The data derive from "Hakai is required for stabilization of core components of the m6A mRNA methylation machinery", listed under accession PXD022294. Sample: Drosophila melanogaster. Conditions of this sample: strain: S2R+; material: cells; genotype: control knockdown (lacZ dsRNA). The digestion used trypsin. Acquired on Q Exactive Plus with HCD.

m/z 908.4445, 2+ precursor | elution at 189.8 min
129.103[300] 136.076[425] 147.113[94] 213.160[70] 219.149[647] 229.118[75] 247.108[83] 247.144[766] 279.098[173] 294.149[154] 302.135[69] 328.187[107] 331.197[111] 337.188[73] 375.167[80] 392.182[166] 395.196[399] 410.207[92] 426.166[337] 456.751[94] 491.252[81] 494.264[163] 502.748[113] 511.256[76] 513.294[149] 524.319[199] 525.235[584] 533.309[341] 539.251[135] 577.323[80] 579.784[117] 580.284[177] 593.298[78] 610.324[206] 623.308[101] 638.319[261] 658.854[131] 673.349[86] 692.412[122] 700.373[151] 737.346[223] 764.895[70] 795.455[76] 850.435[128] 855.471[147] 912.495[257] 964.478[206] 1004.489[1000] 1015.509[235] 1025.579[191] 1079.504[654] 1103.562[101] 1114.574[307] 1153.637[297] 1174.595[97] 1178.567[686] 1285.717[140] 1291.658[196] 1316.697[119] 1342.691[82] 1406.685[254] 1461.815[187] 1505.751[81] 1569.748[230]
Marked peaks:
247.14,b2+
1178.57,y10+
1079.50,y9+
219.15,a2+
525.24,b4+
136.08,imm Y
395.20,y3+
426.17,internal FYD
1114.57,y10-CH4SO+
129.10,y1-H2O+
638.32,b5+
1406.69,y12+
1015.51,y9-CH4SO+
1569.75,y13+
737.35,y6+
964.48,y8+
610.32,a5+
1291.66,y11+
279.10,internal YD
392.18,internal YDI
494.26,y4+
294.15,y2+
539.25,internal FYDI
850.44,y7+
331.20,y3-CH4SO+
328.19,internal DIV
623.31,y5+
147.11,y1+
410.21,b3+
673.35,y6-CH4SO+
1342.69,y12-CH4SO+
491.25,internal YDIV
1505.75,y13-CH4SO+
229.12,internal DI
213.16,internal IV
Candidate sequences:
1. VFYDIVDNLNEVTM(ox)K	99%
Mods: oxidation on M14; Precursor error: -0.9 ppm; Intensity explained: 65%; Protein match: Ectopic P granules protein 5 homolog (Epg5, Q9VE34); Position in protein: 1534-1548; Observed mass: 1814.874 Da